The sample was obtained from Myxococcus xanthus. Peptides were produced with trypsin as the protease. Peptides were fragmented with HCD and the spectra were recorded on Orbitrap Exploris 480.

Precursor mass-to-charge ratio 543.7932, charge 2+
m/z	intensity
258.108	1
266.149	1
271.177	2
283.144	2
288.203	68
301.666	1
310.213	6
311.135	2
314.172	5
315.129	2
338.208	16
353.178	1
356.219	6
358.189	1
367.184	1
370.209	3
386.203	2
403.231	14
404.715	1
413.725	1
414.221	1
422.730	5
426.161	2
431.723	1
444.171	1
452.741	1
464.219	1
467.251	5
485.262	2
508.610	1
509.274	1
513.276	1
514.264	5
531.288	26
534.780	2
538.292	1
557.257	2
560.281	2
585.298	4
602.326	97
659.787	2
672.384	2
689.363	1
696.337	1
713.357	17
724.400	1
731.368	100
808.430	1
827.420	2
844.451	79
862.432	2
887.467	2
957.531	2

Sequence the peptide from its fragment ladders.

For precursor m/z 543.7932 and charge 2+: neutral mass 1085.572 Da.

y ladder, read from the C-terminal end, beginning with water plus a proton (19.018):
y2 288.203: +269.185 = possibly L/I + R
y3 403.231: +115.028 = D
y4 531.288: +128.057 = Q
y5 602.326: +71.038 = A
y6 731.368: +129.042 = E
y7 844.451: +113.083 = L/I
y8 957.531: +113.080 = L/I
Step from the final y ion to the whole peptide (MH+): 129.05 = E

Series: b; read from: N-terminus; start: a proton (1.007):
b? 356.219: +355.212 = a gap, left open
b? 485.262: +129.043 = E

What the steps support is ELLEAQD<269.185>; they leave the rest open. L = Leu or Ile.

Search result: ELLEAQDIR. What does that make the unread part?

269.185 Da is IR, whose residues add up to 269.185.
Total: 1085.572 Da calculated, 1085.572 Da from the precursor.

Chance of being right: 99%
Matched peaks: 731.368 is y6 | 602.326 is y5 | 844.451 is y7 | 288.203 is y2 | 531.288 is y4 | 713.357 is y6-H2O | 338.208 is b3-H2O | 403.231 is y3 | 356.219 is b3 | 467.251 is b4-H2O | 514.264 is y4-NH3 | 422.730 is y7^2 | 314.172 is int LEA | 585.298 is y5-NH3 | 315.129 is int AQD | 485.262 is b4 | 957.531 is y8 | 271.177 is y2-NH3 | 386.203 is y3-NH3 | 827.420 is y7-NH3 | 413.725 is y7-H2O^2 | 513.276 is y4-H2O | 444.171 is int EAQD | 414.221 is y7-NH3^2 | 301.666 is y5^2 | 538.292 is b5-H2O | 266.149 is y4^2